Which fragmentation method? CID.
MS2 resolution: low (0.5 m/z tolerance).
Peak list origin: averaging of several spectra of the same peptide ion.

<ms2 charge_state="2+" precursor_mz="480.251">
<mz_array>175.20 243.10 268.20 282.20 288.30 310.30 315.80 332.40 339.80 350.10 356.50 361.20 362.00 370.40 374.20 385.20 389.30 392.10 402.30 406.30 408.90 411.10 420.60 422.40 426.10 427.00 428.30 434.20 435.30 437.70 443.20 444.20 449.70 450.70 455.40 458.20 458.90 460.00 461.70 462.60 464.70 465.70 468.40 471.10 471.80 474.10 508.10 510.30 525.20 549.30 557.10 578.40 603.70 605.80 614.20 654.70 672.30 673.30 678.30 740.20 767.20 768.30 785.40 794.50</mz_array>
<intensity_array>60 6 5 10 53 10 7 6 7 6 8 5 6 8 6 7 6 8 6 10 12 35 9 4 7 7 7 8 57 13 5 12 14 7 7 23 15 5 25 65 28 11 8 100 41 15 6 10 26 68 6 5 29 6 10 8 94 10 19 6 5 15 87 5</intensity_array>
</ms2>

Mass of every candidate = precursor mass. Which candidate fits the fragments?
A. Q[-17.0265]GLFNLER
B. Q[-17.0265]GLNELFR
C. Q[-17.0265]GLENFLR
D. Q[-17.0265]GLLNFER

(C)
Compare the matched b and y ions: 5 for A, 7 for B, 11 for C and 5 for D.

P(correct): 98%
Ion assignments:
175.20  y1
282.20  b3
288.30  y2
339.80  y5 2+
411.10  b4
435.30  y3
471.10  precursor-H2O 2+
525.20  b5
549.30  y4
672.30  b6
673.30  b6 M+1
678.30  y5
768.30  b7-NH3
785.40  b7